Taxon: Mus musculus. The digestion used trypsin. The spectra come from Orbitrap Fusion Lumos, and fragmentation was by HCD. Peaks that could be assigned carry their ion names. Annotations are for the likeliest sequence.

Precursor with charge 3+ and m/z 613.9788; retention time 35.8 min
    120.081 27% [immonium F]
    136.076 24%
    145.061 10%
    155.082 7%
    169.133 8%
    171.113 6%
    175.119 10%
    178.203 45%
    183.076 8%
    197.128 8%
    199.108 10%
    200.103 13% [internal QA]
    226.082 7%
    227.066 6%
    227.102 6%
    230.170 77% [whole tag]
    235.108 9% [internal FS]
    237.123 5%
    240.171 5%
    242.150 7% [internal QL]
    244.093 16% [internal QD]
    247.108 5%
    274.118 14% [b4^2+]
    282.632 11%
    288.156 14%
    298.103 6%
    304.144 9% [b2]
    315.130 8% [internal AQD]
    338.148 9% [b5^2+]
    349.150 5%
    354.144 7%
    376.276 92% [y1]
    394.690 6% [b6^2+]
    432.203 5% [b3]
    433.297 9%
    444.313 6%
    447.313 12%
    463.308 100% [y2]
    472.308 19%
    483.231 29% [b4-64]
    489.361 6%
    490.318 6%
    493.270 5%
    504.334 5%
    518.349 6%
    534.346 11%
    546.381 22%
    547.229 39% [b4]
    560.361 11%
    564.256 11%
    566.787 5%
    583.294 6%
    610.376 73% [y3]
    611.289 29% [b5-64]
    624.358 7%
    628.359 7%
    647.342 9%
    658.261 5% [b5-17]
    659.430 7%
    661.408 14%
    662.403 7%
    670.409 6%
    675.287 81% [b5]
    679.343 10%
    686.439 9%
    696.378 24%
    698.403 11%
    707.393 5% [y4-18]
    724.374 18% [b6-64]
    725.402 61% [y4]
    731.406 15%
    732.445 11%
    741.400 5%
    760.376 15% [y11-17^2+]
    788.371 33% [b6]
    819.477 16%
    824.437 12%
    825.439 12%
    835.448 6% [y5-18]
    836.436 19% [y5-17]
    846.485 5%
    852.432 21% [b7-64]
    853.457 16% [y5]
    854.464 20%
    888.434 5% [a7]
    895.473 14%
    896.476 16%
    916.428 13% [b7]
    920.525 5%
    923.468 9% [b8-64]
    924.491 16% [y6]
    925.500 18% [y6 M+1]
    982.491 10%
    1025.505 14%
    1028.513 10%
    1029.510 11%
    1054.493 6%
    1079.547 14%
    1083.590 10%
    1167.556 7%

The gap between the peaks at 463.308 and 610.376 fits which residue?
The match is phenylalanine (F): gap 147.068, residue mass 147.068.

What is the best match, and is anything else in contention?
  RM(ox)QDQLQAQDFSK(tmt) (99%)

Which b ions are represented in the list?
b2, b3, b4, b5, b6 and b7.

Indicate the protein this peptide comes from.
EH domain-containing protein 3 (Ehd3, Q9QXY6), residues 358 to 370.

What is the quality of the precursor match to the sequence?
Compared with the calculated m/z (613.9789), the error amounts to -0.1 ppm.